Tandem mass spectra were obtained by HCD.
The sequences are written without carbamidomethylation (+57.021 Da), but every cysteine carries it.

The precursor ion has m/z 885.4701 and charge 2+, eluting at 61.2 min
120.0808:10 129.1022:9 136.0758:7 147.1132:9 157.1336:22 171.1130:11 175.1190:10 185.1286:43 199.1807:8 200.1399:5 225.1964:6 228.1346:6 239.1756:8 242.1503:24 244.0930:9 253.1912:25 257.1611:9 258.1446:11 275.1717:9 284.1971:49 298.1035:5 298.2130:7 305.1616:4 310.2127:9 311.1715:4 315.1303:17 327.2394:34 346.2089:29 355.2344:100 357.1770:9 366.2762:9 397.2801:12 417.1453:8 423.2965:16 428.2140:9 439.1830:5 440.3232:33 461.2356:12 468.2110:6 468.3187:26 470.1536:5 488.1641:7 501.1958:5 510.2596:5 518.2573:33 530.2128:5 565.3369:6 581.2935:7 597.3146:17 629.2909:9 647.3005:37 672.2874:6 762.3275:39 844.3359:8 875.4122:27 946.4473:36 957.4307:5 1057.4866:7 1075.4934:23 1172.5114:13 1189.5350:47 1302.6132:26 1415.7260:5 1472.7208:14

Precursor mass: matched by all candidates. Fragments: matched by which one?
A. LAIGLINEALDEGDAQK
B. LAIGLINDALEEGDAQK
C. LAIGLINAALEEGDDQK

A = LAIGLINEALDEGDAQK. Compare the matched b and y ions: 17 for A, 15 for B and 11 for C.

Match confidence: near certain, 99%
Marked peaks:
* 129.1022 = y1-H2O
* 147.1132 = y1
* 157.1336 = a2
* 171.1130 = internal IG
* 185.1286 = b2
* 200.1399 = internal IN-CO
* 228.1346 = internal IN
* 242.1503 = internal AIG
* 244.0930 = internal NE
* 257.1611 = y2-H2O
* 258.1446 = y2-NH3
* 275.1717 = y2
* 284.1971 = internal IGL
* 298.2130 = b3
* 315.1303 = internal NEA
* 327.2394 = a4
* 346.2089 = y3
* 355.2344 = b4
* 357.1770 = internal INE
* 397.2801 = internal IGLI
* 428.2140 = internal INEA
* 440.3232 = a5
* 461.2356 = y4
* 468.3187 = b5
* 518.2573 = y5
* 629.2909 = y6-H2O
* 647.3005 = y6
* 762.3275 = y7
* 875.4122 = y8
* 946.4473 = y9
* 1057.4866 = y10-H2O
* 1075.4934 = y10
* 1172.5114 = y11-NH3
* 1189.5350 = y11
* 1302.6132 = y12
* 1472.7208 = y14